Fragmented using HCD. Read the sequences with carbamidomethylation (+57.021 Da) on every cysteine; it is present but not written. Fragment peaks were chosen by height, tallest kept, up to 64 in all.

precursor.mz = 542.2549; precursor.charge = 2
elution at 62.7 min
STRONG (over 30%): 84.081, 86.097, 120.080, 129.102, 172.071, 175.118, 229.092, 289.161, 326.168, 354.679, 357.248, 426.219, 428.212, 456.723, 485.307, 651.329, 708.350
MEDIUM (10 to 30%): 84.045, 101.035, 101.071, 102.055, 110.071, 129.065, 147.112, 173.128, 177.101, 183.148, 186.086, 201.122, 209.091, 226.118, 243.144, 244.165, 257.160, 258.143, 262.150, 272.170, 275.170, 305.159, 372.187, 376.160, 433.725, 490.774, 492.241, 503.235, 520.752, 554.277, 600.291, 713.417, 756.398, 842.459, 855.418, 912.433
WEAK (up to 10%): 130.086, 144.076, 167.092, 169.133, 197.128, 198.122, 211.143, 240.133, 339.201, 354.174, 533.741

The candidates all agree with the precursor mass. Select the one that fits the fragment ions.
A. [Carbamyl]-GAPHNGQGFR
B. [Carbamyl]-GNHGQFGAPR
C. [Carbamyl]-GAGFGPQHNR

Answer: C
The b and y ion matches total 6 for A, 4 for B and 17 for C.

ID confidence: 99%
Fragment ions: 84.05 (immonium Q-17), 101.04 (b1), 101.07 (immonium Q), 110.07 (immonium H), 120.08 (immonium F), 129.07 (internal-AG), 144.08 (a2), 172.07 (b2), 175.12 (y1), 198.12 (internal-PQ-28), 226.12 (internal-PQ), 229.09 (b3), 289.16 (y2), 326.17 (y5^2), 354.68 (y6^2), 376.16 (b4), 426.22 (y3), 428.21 (y7^2), 456.72 (y8^2), 492.24 (y9^2), 533.74 (prec-17^2), 554.28 (y4), 651.33 (y5), 708.35 (y6), 855.42 (y7), 912.43 (y8)